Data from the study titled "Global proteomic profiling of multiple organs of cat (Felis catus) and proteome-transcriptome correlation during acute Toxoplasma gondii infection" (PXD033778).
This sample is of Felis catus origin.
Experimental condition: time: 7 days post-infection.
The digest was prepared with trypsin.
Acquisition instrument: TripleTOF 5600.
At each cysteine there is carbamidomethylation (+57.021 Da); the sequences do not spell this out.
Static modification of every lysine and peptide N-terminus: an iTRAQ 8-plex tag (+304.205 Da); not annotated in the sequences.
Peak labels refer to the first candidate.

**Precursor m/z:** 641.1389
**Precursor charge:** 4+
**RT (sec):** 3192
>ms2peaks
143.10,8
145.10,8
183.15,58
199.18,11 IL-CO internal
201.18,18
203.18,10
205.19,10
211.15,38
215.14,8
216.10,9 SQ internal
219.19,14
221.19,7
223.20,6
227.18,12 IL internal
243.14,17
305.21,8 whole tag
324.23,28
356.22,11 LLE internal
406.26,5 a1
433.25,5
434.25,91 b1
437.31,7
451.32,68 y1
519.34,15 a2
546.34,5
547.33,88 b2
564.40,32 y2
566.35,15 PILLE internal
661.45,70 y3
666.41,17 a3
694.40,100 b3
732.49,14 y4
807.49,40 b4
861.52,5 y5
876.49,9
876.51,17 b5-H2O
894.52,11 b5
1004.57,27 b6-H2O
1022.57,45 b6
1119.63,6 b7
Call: EIFLSQPILLELEAPLK [secure]
Error: -3.0 ppm | Bonds covered: 12 of 16 | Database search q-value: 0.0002 | Observed mass: 2560.526 Da